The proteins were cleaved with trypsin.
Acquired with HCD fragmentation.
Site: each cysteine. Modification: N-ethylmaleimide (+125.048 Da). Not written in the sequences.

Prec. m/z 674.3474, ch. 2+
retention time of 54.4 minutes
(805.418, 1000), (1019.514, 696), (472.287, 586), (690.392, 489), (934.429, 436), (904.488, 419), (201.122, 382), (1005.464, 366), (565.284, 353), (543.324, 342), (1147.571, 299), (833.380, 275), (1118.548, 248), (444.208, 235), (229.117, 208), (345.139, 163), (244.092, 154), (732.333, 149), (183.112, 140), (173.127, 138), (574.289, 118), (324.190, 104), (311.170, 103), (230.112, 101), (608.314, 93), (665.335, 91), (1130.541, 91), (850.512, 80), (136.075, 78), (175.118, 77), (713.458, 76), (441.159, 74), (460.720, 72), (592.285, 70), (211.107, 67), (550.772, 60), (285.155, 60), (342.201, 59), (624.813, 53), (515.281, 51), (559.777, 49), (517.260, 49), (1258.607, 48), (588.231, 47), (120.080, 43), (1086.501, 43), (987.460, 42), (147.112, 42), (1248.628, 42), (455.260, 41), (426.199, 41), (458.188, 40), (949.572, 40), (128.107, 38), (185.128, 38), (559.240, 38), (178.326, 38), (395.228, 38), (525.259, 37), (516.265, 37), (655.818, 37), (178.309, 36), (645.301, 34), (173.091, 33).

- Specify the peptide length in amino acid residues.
  Residue count: 12.

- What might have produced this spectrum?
  VTQDVDFAPSLR, probability 99%

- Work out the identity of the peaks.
  120.080 = immonium F, 173.127 = a2, 175.118 = y1, 183.112 = b2-H2O, 201.122 = b2, 230.112 = TQ internal, 244.092 = QD internal, 311.170 = b3-H2O, 345.139 = TQD internal, 426.199 = b4-H2O, 444.208 = b4, 455.260 = y4-NH3, 458.188 = QDVD internal, 472.287 = y4, 543.324 = y5, 565.284 = y10-H2O++, 574.289 = y10++, 624.813 = y11++, 690.392 = y6, 805.418 = y7, 904.488 = y8, 1019.514 = y9, 1130.541 = y10-NH3, 1147.571 = y10, 1248.628 = y11

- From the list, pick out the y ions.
  y1, y4, y5, y6, y7, y8, y9, y10 and y11.

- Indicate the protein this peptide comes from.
  BRO domain-containing protein 1 (Rt10032_c10g4245, A0A511KIM4, Rhodotorula toruloides), residues 14 to 25; the same sequence is also encoded elsewhere (other genes: 2).